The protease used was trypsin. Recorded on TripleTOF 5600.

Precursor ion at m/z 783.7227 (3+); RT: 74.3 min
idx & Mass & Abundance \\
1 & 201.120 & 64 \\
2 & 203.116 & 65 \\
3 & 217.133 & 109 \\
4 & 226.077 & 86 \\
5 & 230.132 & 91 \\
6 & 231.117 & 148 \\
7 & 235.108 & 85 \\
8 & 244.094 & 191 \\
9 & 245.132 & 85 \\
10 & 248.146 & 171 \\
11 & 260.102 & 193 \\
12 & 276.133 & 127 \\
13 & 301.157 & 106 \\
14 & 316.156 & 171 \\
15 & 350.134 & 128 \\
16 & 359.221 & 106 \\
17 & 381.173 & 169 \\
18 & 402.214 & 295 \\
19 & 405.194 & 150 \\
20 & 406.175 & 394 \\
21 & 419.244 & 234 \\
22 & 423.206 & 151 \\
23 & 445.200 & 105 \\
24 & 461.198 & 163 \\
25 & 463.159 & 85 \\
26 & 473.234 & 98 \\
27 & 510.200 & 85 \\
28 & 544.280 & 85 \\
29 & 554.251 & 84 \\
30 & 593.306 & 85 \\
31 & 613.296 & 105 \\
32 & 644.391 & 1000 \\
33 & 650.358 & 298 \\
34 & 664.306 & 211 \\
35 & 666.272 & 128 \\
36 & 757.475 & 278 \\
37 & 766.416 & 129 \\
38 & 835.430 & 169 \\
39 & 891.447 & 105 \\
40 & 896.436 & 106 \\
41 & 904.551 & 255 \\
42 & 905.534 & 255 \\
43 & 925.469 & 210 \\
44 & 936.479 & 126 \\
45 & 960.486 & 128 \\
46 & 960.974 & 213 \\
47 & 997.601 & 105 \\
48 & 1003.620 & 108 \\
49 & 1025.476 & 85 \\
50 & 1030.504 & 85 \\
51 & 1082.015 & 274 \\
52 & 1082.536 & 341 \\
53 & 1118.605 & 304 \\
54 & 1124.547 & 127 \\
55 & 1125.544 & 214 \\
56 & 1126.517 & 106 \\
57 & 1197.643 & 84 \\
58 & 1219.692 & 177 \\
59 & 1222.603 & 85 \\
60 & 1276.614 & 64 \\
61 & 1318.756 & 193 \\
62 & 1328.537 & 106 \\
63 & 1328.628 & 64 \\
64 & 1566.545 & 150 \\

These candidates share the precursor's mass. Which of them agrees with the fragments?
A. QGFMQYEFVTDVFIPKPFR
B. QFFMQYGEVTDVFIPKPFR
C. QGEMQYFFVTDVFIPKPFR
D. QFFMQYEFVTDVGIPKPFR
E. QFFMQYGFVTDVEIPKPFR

B

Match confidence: fairly confident, 90%
Marked peaks: 644.391 y5, 406.175 b3-NH3, 402.214 y3-NH3, 757.475 y6, 904.551 y7, 419.244 y3, 664.306 b5-H2O, 1318.756 y11, 1219.692 y10, 248.146 a2, 423.206 b3, 405.194 b3-H2O, 276.133 b2, 1003.620 y8, 554.251 b4